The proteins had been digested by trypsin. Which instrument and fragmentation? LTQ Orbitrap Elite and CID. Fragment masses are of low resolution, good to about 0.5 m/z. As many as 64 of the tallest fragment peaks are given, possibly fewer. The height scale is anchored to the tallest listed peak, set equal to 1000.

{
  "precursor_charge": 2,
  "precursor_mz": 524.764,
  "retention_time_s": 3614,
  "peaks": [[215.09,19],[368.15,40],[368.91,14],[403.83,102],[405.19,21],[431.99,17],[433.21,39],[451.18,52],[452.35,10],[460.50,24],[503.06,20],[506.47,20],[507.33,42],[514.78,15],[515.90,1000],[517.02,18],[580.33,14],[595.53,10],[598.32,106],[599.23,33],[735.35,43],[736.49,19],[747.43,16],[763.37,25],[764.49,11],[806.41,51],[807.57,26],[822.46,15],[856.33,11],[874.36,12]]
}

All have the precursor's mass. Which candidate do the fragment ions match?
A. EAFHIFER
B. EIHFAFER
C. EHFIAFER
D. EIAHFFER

Option D. Matched b and y ions by option: 4 for A, 6 for B, 4 for C and 8 for D.

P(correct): 99%
Marked peaks:
- y5, 735.35
- y5^2, 368.15
- y6, 806.41
- y6^2, 403.83
- y7^2, 460.50
- y4 or b5, 598.32
- precursor-H2O^2, 515.90
- y5 iso1, 736.49
- y6 iso1, 807.57